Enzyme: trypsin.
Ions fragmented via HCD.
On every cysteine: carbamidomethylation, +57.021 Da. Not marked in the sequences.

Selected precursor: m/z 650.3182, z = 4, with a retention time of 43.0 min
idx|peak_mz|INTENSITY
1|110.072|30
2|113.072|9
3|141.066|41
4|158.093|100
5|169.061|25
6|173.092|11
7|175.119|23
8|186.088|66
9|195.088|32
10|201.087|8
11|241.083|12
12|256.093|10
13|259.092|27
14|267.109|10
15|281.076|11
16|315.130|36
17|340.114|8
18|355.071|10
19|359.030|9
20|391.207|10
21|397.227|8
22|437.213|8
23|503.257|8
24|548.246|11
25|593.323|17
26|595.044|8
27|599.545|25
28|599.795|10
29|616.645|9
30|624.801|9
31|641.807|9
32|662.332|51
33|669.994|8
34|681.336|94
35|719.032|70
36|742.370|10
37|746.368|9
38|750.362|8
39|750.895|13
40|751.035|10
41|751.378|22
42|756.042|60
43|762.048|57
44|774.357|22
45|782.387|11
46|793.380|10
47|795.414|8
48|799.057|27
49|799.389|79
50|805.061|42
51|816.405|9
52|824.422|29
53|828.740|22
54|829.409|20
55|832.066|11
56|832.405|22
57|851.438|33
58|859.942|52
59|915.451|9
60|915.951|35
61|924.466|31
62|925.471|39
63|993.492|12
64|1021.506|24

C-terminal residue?
Arginine, R.

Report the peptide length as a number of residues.
The peptide has 21 residues.

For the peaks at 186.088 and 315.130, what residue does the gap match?
Spacing 129.042 -> glutamate (E), residue mass 129.043.

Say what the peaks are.
175.12  y1 +R
503.26  y4 +EQA
593.32  y9²⁺
750.90  y11²⁺ +WE
824.42  y12²⁺ +F
859.94  y13²⁺ +A
924.47  y14²⁺ +E
616.65  y14³⁺
662.33  y15³⁺ +H
1021.51  y16²⁺ +G
681.34  y16³⁺
719.03  y17³⁺ +L
762.05  y18³⁺ +E
805.06  y19³⁺ +E
828.74  y20³⁺ +A
186.09  b2 +NA
315.13  b3 +E
742.37  y11-NH3²⁺
915.45  y14-H2O²⁺
915.95  y14-NH3²⁺
169.06  b2-NH3
158.09  a2
173.09  AE-CO internal
195.09  GH internal
201.09  AE internal
241.08  EE-H2O internal
259.09  EE internal
267.11  HE internal
437.21  ELGH internal
110.07  imm. H

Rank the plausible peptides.
NAEELGHEAFWEQELRREQAR - confident

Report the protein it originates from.
Ras association domain-containing protein 7 (RASSF7, Q02833), residues 165 to 185.

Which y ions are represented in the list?
y1, y4, y9, y11, y12, y13, y14, y15, y16, y17, y18, y19 and y20.

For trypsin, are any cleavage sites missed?
Yes; the enzyme missed 2, after R16 and R17.

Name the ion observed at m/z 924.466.
It is y14²⁺ at m/z 924.466: the last 14 residues (EAFWEQELRREQAR), charge 2+.